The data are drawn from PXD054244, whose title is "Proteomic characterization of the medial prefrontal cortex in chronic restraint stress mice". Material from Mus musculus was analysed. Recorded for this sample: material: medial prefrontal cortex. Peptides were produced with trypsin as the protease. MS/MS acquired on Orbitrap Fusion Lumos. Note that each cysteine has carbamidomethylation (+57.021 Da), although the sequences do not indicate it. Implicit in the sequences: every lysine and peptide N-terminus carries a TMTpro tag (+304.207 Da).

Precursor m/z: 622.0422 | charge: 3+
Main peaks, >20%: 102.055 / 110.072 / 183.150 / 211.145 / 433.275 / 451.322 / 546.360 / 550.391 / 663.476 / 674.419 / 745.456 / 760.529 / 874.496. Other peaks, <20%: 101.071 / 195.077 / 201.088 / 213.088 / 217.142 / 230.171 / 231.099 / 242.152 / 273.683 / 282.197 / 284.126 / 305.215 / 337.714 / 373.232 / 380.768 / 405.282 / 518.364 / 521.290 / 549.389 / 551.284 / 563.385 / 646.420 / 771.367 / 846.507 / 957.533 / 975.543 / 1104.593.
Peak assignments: y1 +K at 451.322 | y2 +V at 550.391 | y3 +I at 663.476 | y4 +P at 760.529 | y4 2+ at 380.768 | b1 +Q at 433.275 | b2 +L at 546.360 | b3 +Q at 674.419 | b4 +A at 745.456 | b5 +E at 874.496 | b6 +T at 975.543 | b7 +E at 1104.593 | b6-H2O at 957.533 | a1 at 405.282 | a2 at 518.364 | a3 at 646.420 | a5 at 846.507 | int PI-CO at 183.150 | int AE at 201.088 | int PI at 211.145 | int ET-H2O at 213.088 | int ET at 231.099 | int LQ at 242.152 | immonium Q at 101.071 | immonium E at 102.055 | whole tag at 305.215
Best hit: QLQAETEPIVK, confident, 99%
Modifications: only the fixed ones; Calculated mass: 1863.0963 Da; Error: +4.6 ppm; Intensity explained: 83%; Bonds covered: 10 of 10; Organism: Mus musculus; Precursor neutral mass: 1863.105 Da